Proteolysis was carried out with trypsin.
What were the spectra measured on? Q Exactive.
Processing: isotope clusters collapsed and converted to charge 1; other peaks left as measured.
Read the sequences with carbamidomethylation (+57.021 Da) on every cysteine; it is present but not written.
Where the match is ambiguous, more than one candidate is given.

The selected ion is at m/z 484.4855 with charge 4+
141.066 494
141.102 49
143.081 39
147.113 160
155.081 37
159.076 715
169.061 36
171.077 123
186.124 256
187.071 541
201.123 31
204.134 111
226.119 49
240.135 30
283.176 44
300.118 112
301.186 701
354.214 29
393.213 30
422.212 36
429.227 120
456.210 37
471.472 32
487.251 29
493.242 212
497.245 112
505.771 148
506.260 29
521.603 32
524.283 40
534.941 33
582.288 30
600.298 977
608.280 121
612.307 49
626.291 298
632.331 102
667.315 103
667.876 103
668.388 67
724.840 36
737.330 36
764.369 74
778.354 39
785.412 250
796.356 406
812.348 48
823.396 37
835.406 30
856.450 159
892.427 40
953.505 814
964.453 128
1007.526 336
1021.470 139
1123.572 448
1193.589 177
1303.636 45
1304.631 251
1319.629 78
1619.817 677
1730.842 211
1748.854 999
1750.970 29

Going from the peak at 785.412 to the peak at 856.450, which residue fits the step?
Gap: 71.038 | Match: alanine (A) | Residue mass: 71.037

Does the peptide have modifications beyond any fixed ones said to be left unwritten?
Yes. To report: oxidation on P9 and oxidation on P15.

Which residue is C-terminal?
Lysine, symbol K.

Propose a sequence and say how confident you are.
1. GEEGPRGEP(ox)GPAGKP(ox)GEPGK - 0.90

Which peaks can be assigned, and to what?
  143.081 int P(ox)G-CO
  147.113 y1
  155.081 int GP
  159.076 a2
  169.061 b2-H2O
  171.077 int P(ox)G
  186.124 y2-H2O
  187.071 b2
  204.134 y2
  226.119 int GPA
  283.176 y3-H2O
  300.118 int GEP(ox)
  301.186 y3
  354.214 int PAGK
  393.213 y8^2
  487.251 y5
  505.771 y11^2
  521.603 y16^3
  524.283 int P(ox)GPAGK
  582.288 y6-H2O
  600.298 y6
  608.280 b6-H2O
  626.291 b6
  724.840 b15^2
  785.412 y8
  812.348 b8
  856.450 y9
  953.505 y10
  1123.572 y12
  1619.817 y17
  1730.842 y18-H2O
  1748.854 y18

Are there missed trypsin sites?
After R6; 1 in total.